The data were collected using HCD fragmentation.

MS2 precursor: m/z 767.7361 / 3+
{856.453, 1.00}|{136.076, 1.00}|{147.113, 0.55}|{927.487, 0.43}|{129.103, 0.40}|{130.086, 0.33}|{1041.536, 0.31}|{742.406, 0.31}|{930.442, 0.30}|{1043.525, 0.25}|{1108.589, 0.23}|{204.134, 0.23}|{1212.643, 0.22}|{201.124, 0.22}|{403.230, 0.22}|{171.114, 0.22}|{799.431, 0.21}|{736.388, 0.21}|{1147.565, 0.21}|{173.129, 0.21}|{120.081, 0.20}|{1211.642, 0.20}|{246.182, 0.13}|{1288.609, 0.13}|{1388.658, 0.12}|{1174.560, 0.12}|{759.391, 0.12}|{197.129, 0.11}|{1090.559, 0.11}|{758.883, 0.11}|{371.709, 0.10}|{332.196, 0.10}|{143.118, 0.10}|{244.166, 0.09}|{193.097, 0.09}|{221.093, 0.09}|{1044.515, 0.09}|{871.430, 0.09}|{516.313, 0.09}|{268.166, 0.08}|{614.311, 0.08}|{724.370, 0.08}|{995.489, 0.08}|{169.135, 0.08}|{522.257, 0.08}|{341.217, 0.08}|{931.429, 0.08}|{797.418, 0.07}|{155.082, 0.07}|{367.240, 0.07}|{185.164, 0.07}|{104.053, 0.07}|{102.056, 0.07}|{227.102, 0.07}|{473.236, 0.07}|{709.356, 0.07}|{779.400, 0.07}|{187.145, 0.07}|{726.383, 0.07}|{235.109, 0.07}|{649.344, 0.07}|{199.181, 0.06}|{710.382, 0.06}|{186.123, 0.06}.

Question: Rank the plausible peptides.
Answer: VAPVSQQSPFLGYAGGPELAQGK
Conf.: very strong

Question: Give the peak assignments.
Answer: 147.113: y1 | 204.134: y2 | 332.196: y3 | 403.230: y4 | 516.313: y5 | 742.406: y7 | 371.709: y7 2+ | 799.431: y8 | 856.453: y9 | 927.487: y10 | 1090.559: y11 | 1147.565: y12 | 171.114: b2 | 268.166: b3 | 710.382: b7 | 797.418: b8 | 1041.536: b10 | 1211.642: b12 | 129.103: y1-H2O | 130.086: y1-NH3 | 186.123: y2-H2O | 779.400: b8-H2O | 143.118: a2 | 155.082: internal GP | 169.135: internal PV-CO | 193.097: internal GY-CO | 197.129: internal PV | 221.093: internal GY | 227.102: internal PE | 235.109: internal YA | 102.056: imm. E | 120.081: imm. F | 136.076: imm. Y | 1212.643: b12 M+1

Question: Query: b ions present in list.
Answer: b2, b3, b7, b8, b10 and b12.

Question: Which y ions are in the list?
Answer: y1, y2, y3, y4, y5, y7, y8, y9, y10, y11 and y12.

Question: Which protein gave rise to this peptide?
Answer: Long-chain fatty acid transport protein 3 (SLC27A3, Q5K4L6), residues 489 to 511.